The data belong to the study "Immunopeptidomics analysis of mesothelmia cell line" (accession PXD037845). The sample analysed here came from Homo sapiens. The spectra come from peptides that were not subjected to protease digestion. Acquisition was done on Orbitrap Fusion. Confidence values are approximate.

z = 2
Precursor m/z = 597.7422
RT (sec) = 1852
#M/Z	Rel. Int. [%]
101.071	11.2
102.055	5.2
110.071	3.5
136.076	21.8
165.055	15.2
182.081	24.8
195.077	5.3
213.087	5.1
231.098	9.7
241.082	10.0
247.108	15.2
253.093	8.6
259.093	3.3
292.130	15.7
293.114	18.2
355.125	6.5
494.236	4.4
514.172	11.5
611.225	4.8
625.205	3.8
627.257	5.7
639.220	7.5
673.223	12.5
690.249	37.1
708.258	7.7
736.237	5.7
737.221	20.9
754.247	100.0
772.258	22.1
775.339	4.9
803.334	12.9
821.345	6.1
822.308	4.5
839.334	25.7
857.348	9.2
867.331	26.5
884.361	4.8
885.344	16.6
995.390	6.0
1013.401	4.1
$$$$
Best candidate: EENM[+15.9949]HDLQY (secure)
Chemical formula: C49H71N13O20S
Calculated mass: 1193.4659 Da
Mass error: +3.3 ppm
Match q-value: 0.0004
Protein's organism: Homo sapiens
Measured neutral mass: 1193.470 Da
Marked peaks:
  101.07 immonium Q
  102.06 a1
  110.07 immonium H
  136.08 immonium Y
  182.08 y1
  231.10 a2
  241.08 b2-H2O
  253.09 internal-HD
  259.09 b2
  292.13 y2-H2O
  293.11 y2-NH3
  355.13 b3-H2O
  494.24 internal-HDLQ
  514.17 internal-NM[+15.9949]HD
  639.22 b5-H2O
  708.26 b6-CH4SO
  754.25 b6-H2O
  772.26 b6
  821.35 b7-CH4SO
  857.35 a7
  867.33 b7-H2O
  885.34 b7
  995.39 b8-H2O
  1013.40 b8